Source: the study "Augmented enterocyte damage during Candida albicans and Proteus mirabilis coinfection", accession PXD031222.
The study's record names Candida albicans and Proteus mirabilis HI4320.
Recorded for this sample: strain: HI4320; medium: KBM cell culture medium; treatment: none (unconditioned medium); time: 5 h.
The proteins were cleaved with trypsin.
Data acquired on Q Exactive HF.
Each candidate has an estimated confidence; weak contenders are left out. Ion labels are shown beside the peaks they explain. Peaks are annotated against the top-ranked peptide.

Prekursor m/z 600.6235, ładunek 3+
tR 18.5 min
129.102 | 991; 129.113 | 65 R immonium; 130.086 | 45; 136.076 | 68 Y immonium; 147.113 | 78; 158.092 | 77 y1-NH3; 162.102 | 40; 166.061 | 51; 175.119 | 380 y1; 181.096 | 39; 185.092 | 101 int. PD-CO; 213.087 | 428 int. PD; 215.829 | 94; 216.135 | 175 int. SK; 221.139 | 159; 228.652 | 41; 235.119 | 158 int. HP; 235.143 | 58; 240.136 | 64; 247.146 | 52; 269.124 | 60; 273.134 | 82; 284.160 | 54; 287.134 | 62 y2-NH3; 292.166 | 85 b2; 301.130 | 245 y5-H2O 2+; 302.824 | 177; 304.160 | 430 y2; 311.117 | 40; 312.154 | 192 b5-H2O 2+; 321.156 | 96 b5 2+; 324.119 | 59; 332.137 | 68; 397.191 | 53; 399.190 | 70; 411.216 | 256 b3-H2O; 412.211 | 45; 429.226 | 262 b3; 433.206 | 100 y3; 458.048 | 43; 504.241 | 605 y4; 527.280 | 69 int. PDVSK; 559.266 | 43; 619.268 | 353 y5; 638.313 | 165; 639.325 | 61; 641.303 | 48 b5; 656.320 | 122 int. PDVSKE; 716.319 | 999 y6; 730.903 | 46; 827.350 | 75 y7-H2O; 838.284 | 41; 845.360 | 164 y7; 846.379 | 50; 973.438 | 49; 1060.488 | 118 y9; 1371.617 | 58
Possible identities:
1) KYHPDVSKEPDAEER - 0.99
Theoretical neutral mass: 1798.8486 Da
Precursor error: +0.0 ppm
Intensity explained: 66%
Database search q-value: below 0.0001
Observed mass: 1798.849 Da